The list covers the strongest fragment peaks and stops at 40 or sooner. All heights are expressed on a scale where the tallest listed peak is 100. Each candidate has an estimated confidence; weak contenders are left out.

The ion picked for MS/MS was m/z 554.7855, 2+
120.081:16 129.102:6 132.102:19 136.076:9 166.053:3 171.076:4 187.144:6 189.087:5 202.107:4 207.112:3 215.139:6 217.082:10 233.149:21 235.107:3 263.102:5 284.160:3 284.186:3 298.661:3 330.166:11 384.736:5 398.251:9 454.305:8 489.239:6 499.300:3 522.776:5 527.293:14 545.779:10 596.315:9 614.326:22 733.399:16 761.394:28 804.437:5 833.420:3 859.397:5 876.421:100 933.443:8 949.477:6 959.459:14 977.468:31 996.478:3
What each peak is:
mz,ion
120.081,imm. F
132.102,y1
189.087,int. ES-CO
207.112,int. SF-CO
215.139,y2-H2O
217.082,int. ES
233.149,y2
235.107,int. SF
263.102,int. FD
298.661,b5-H2O++
330.166,y3-H2O
398.251,b3
489.239,b8++
499.300,a4
527.293,b4
545.779,parent-H2O++
596.315,b5-H2O
614.326,b5
733.399,a6
761.394,b6
859.397,b7-NH3
876.421,b7
949.477,a8
959.459,b8-H2O
977.468,b8
Leading candidate: RLQESFDTI
Confidence: 0.99
Other possibilities: -
Modifications: none
Precursor error: +0.4 ppm
Matched intensity: 83%
Backbone bonds with an ion: 6 of 8
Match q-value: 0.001
Source protein: UPF0500 protein C1orf216 (C1orf216, Q8TAB5)
Position in protein: 197-205
Organism: Homo sapiens
Residues whose order the peaks leave open: R1-Q3

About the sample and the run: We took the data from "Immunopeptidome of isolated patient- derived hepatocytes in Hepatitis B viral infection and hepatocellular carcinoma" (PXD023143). Material from Homo sapiens was analysed. The sample: extract: HLA-I bound peptides (immunoprecipitation). Digestion enzyme: none used. Instrument: Orbitrap Fusion Lumos, HCD.